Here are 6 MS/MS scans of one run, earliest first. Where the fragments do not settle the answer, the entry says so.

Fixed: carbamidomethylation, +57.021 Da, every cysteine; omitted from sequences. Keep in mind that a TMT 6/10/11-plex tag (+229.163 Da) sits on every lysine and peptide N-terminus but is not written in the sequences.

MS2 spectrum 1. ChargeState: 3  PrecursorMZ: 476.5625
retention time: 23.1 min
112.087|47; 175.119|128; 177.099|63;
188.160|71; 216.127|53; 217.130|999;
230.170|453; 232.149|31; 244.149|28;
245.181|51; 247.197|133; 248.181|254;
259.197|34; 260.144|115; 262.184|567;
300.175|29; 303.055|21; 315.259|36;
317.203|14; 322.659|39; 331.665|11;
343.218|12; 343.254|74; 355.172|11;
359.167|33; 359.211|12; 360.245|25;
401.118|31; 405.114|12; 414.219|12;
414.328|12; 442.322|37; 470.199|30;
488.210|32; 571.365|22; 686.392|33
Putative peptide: LVEDERS(ph)DR
Conf.: strong, 90%
Matched intensity: 26%; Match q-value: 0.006; From protein: Ceramide synthase 2 (CERS2, Q96G23); Protein's organism: Homo sapiens; Stretches of unproven order: E5-D8
Peak assignments: 112.087 immonium R-NH3, 175.119 y1, 230.170 tag ion, 315.259 a1, 322.659 y5-H3PO4²⁺, 343.254 b1, 359.167 y3-H3PO4, 414.328 a2, 442.322 b2, 571.365 b3, 686.392 b4

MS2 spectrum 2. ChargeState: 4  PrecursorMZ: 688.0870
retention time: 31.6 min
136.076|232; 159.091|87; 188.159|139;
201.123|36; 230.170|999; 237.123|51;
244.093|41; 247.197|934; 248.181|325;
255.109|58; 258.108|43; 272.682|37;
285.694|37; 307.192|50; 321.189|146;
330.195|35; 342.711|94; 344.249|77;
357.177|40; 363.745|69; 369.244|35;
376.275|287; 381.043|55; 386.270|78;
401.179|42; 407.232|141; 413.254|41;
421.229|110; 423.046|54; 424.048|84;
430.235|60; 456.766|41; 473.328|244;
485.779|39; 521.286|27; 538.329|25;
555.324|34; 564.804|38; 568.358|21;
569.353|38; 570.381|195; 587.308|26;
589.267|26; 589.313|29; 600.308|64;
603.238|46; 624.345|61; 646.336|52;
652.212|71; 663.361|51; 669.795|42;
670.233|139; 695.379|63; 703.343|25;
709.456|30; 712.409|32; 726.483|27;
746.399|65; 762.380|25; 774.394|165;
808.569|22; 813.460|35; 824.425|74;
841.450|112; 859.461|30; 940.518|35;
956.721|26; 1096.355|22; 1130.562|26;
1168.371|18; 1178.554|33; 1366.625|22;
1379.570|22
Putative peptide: RWS(ph)AEVTSSTYSDEDRPPK
Conf.: moderate, 70%
Runners-up: RWSAEVT(ph)SSTYSDEDRPPK [very weak, 25%]; RWSAEVTS(ph)STYSDEDRPPK [very weak, 5%]
The fragments leave the site open.
From protein: ERBB receptor feedback inhibitor 1 (ERRFI1, Q9UJM3); Protein's organism: Homo sapiens
Peak assignments for the leading candidate: 136.076 immonium Y, 159.091 immonium W, 230.170 tag ion, 285.694 y3²⁺, 321.189 b3-H3PO4²⁺, 363.745 y4²⁺, 376.275 y1, 386.270 b1, 401.179 int. EDR, 421.229 b5-H3PO4²⁺, 473.328 y2, 485.779 y6²⁺, 521.286 b7-H3PO4²⁺, 555.324 b2-NH3, 564.804 b8-H3PO4²⁺, 570.381 y3, 709.456 y4-NH3, 712.409 b4-H3PO4, 726.483 y4, 762.380 y11²⁺, 841.450 b5-H3PO4, 940.518 b6-H3PO4

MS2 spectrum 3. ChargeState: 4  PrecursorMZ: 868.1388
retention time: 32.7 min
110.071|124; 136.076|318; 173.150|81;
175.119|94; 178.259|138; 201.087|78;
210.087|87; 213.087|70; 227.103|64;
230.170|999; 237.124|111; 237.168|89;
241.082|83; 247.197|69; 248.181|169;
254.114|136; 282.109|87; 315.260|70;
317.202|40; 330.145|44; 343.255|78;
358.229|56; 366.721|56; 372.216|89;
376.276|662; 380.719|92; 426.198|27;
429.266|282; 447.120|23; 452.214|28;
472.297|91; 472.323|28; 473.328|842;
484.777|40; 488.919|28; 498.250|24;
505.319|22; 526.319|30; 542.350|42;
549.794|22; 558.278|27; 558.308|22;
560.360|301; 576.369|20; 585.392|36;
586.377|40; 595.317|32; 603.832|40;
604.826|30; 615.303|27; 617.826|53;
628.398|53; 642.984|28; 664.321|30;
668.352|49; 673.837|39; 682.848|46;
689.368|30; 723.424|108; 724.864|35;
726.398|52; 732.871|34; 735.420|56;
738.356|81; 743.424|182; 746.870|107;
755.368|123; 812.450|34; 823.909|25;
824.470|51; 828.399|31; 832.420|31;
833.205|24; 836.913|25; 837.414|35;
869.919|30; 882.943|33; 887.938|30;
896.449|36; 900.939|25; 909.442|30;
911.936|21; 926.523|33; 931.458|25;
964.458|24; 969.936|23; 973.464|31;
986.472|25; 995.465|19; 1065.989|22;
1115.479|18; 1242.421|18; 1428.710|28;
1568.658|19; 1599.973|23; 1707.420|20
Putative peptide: IERDS(ph)REHEEPTTS(ph)EMAEETYSPK
Conf.: moderate, 70%
Runners-up: IERDS(ph)REHEEPTT(ph)SEMAEETYSPK [very weak, 15%]; IERDS(ph)REHEEPT(ph)TSEMAEETYSPK [very weak, 15%]
The fragments leave the site open.
From protein: Insulin-like growth factor-binding protein 5 (IGFBP5, P24593); Protein's organism: Homo sapiens
Peak assignments for the leading candidate: 110.071 immonium H, 136.076 immonium Y, 201.087 int. AE, 227.103 int. EP, 230.170 tag ion, 237.168 y2²⁺, 315.260 a1, 343.255 b1, 372.216 b4²⁺, 376.276 y1, 472.297 b2, 473.328 y2, 484.777 b6-H3PO4²⁺, 542.350 y3-H2O, 560.360 y3, 617.826 b8-H3PO4²⁺, 628.398 b3, 723.424 y4, 726.398 b4-NH3, 743.424 b4, 746.870 b10-H3PO4²⁺, 812.450 b5-H3PO4, 824.470 y5, 896.449 b13-H3PO4²⁺

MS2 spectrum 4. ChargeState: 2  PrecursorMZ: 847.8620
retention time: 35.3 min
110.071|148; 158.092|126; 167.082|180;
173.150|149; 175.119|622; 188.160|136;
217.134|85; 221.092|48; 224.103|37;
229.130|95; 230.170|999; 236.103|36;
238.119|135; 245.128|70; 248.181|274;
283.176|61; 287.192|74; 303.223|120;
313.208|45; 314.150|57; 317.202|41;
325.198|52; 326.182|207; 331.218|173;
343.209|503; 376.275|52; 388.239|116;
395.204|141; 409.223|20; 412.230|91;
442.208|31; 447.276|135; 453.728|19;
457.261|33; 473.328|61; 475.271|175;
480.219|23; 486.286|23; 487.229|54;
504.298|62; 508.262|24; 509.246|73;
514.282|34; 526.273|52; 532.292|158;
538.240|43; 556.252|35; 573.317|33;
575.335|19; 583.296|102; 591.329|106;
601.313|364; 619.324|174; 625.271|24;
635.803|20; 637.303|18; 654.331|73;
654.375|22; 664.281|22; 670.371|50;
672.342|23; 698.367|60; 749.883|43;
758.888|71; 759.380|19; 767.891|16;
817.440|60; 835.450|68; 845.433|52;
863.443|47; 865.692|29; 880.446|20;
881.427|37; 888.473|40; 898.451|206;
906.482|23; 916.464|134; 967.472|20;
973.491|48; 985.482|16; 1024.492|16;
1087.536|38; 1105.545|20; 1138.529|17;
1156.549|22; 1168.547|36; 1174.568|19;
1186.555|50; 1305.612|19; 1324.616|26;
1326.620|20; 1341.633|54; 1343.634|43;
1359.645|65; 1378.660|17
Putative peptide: TGSGS(ph)PFAGNS(ph)PAR
Conf.: very strong, 99%
Matched intensity: 60%; From protein: Zinc finger CCCH domain-containing protein 4 (ZC3H4, Q9UPT8); Protein's organism: Homo sapiens; Stretches of unproven order: S5-S11, P12-A13
Peak assignments: 158.092 y1-NH3, 175.119 y1, 217.134 int. PF-CO, 229.130 y2-NH3, 230.170 tag ion, 245.128 int. PF, 303.223 a1, 325.198 y3-H2O, 326.182 y3-NH3, 331.218 b1, 343.209 y3, 388.239 b2, 412.230 y4-H3PO4, 447.276 a3, 457.261 b3-H2O, 475.271 b3, 487.229 int. PFAGN, 504.298 a4, 514.282 b4-H2O, 526.273 y5-H3PO4, 532.292 b4, 583.296 y6-H3PO4, 601.313 b5-H3PO4, 654.331 y7-H3PO4, 698.367 b6-H3PO4, 845.433 b7-H3PO4, 898.451 y9-H3PO4, 916.464 b8-H3PO4, 973.491 b9-H3PO4, 1087.536 b10-H3PO4

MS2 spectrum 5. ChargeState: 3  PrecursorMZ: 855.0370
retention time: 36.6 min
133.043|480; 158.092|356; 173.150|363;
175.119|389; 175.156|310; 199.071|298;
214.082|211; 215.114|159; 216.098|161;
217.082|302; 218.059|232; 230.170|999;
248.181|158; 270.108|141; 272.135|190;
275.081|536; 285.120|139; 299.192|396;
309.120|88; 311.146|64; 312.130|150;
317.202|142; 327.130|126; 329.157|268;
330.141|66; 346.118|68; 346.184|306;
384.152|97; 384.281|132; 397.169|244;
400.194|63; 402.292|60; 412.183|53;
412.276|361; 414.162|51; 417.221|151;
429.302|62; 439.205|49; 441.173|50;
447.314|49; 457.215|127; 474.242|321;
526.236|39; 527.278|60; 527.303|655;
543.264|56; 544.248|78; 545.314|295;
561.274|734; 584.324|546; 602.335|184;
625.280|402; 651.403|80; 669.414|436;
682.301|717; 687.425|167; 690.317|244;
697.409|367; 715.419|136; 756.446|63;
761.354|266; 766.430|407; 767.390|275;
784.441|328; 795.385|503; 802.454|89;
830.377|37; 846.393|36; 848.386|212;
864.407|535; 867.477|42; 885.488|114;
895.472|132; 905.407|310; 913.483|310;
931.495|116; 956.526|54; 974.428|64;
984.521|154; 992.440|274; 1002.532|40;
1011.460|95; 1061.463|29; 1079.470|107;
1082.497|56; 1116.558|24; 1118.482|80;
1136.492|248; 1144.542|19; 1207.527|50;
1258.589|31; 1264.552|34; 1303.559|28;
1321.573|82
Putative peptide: S(ph)LDGLSEACGGAGSSGSAESGAGGGR
Conf.: very strong, 99%
Matched intensity: 72%; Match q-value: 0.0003; From protein: BLOC-1-related complex subunit 6 (BORCS6, Q96GS4); Protein's organism: Homo sapiens; Stretches of unproven order: L2-D3, S6-E7
Peak assignments: 133.043 immonium C(cam), 158.092 y1-NH3, 175.119 y1, 199.071 int. SE-H2O, 215.114 y2-NH3, 216.098 int. AGS, 217.082 int. SE, 218.059 int. CG, 230.170 tag ion, 272.135 y3-NH3, 275.081 int. CGG, 329.157 y4-NH3, 346.118 int. ACGG, 346.184 y4, 397.169 b1, 400.194 y5-NH3, 412.276 b2-H3PO4, 417.221 y5, 457.215 y6-NH3, 474.242 y6, 527.303 b3-H3PO4, 543.264 y7-H2O, 544.248 y7-NH3, 561.274 y7, 584.324 b4-H3PO4, 625.280 b3, 682.301 b4, 690.317 y8, 697.409 b5-H3PO4, 761.354 y9, 767.390 a5, 784.441 b6-H3PO4, 795.385 b5, 830.377 y10-H2O, 848.386 y10, 864.407 b6-H2O, 905.407 y11, 913.483 b7-H3PO4, 974.428 y12-H2O, 984.521 b8-H3PO4, 992.440 y12, 1011.460 b7, 1061.463 y13-H2O, 1079.470 y13, 1082.497 b8, 1118.482 y14-H2O, 1136.492 y14, 1144.542 b9-H3PO4, 1207.527 y15, 1258.589 b11-H3PO4, 1264.552 y16, 1303.559 y17-H2O, 1321.573 y17

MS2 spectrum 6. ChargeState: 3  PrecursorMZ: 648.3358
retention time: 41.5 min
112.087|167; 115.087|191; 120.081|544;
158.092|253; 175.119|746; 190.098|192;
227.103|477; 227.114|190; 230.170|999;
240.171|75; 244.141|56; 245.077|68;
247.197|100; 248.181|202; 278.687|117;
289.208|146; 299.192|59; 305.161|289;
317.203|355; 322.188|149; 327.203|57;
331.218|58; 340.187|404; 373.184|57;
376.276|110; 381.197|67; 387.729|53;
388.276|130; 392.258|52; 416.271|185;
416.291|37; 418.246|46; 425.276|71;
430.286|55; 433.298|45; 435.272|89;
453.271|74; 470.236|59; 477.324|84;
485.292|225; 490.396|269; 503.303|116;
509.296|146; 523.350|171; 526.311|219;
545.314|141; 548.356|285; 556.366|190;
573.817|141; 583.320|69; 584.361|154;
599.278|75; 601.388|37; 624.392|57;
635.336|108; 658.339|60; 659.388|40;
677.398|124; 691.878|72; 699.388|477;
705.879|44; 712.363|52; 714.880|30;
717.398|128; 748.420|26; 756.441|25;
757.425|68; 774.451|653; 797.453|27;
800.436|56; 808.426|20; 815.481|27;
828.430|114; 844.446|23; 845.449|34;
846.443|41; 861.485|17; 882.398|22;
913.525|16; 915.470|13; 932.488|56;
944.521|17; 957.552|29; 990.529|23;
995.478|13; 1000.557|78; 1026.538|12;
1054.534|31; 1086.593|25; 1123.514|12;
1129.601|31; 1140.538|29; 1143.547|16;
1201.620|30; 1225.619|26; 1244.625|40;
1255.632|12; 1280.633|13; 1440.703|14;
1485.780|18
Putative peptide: SVS(ph)VDESRPELIFR
Conf.: very strong, 99%
Matched intensity: 66%; From protein: Autophagy-related protein 2 homolog B (ATG2B, Q96BY7); Protein's organism: Homo sapiens; Stretches of unproven order: S3-D5, S7-R8
Peak assignments: 112.087 immonium R-NH3, 120.081 immonium F, 158.092 y1-NH3, 175.119 y1, 227.103 int. PE, 230.170 tag ion, 244.141 int. SR, 245.077 int. DE, 289.208 a1, 305.161 y2-NH3, 317.203 b1, 322.188 y2, 340.187 int. PEL, 373.184 int. ESR, 387.729 y6²⁺, 388.276 a2, 416.271 b2, 418.246 y3-NH3, 435.272 y3, 453.271 int. PELI, 470.236 int. ESRP, 485.292 b3-H3PO4, 509.296 y8²⁺, 548.356 y4, 573.817 y9²⁺, 584.361 b4-H3PO4, 659.388 y5-H2O, 677.398 y5, 699.388 b5-H3PO4, 705.879 b11-H3PO4²⁺, 756.441 y6-H2O, 757.425 y6-NH3, 774.451 y6, 828.430 b6-H3PO4, 913.525 y7-NH3, 915.470 b7-H3PO4, 1000.557 y8-NH3, 1129.601 y9-NH3, 1244.625 y10-NH3

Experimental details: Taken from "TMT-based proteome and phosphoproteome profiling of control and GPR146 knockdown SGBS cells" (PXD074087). This sample is of Homo sapiens origin. The study asks how the orphan receptor GPR146 shapes protein abundance and phosphorylation signalling in human SGBS preadipocytes. Control and GPR146 knockdown cells (three replicates each) were multiplexed with TMT6plex and analysed as total proteome input and as TiO2-enriched phosphopeptides, each fractionated by high-pH reversed phase. Proteolysis: trypsin. Fragmentation: HCD; instrument: Orbitrap Fusion Lumos.